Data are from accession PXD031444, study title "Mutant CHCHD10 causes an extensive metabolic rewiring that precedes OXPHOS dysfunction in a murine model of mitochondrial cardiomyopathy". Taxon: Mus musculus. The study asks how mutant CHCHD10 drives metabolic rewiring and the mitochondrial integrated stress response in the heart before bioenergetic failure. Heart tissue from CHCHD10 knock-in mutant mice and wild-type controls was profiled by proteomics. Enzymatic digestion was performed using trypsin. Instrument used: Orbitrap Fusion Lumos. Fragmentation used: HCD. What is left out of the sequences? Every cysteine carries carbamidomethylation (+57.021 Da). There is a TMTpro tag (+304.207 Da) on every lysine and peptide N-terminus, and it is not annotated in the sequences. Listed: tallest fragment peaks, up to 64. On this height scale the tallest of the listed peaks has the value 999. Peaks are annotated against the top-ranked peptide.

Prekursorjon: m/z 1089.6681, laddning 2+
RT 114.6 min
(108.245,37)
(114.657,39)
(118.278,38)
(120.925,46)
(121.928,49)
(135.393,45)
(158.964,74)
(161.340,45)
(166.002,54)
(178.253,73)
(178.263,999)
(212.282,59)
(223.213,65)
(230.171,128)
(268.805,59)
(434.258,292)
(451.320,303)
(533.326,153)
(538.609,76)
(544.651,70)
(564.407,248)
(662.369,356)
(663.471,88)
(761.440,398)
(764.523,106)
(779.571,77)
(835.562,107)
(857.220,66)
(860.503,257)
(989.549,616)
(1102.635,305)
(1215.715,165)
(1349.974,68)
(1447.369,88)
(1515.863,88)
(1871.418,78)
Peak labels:
ion	m/z
b6	989.549
b4	761.440
b3	662.369
b7	1102.635
y1	451.320
b1	434.258
b5	860.503
y2	564.407
b8	1215.715
b2	533.326
y5	835.562
y4	764.523
y3	663.471
b11	1515.863
Possible sequences:
1) EVEVVEIIQATVIK, probability 99%
Calculated monoisotopic mass: 2177.3168 Da; Share of listed intensity explained: 60%; Bond coverage: 13 of 13; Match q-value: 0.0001; Organism: Mus musculus; Order not shown by the fragments: none